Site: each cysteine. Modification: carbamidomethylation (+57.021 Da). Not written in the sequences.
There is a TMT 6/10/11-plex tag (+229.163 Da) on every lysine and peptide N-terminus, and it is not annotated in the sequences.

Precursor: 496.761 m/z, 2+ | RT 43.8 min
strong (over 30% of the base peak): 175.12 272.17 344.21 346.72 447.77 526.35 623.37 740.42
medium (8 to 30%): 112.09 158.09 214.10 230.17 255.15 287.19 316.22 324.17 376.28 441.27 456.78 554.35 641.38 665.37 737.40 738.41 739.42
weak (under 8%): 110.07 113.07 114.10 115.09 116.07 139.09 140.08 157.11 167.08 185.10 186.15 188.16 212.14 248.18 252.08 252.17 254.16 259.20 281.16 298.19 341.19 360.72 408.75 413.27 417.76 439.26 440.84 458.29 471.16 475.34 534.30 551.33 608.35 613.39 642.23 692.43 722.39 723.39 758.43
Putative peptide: GGPLS[+79.9663]PR (firm)
Mods: phosphorylation on S5
Molecular formula: C37[13C]4H71N11[15N]O14P
Calculated mass: 991.5055 Da
Intensity explained: 56%
Bonds covered: 6 of 6
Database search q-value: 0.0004
Source protein: Trinucleotide repeat-containing gene 18 protein (TNRC18, O15417)
Location: 2029-2035
Species: Homo sapiens
Observed mass: 991.507 Da
Order not shown by the fragments: none
Fragment ions:
175.12,y1
272.17,y2
287.19,b1
344.21,b2
441.27,b3
554.35,b4
157.11,y1-18
158.09,y1-17
254.16,y2-18
255.15,y2-17
341.19,y3-98
551.33,y5-98
608.35,y6-98
623.37,b5-98
259.20,a1
316.22,a2
413.27,a3
526.35,a4
447.77,precursor-98(2+)
112.09,imm(R-17)
230.17,intact tag

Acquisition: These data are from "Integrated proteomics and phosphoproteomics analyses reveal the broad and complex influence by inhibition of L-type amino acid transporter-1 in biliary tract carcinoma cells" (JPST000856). This one is from Homo sapiens. The sample: strain: KKU-055; material: biliary tract cancer cells; extract: IMAC phosphopeptide enrichment. The peptides come from proteins digested with trypsin. Analysis was carried out on Q Exactive.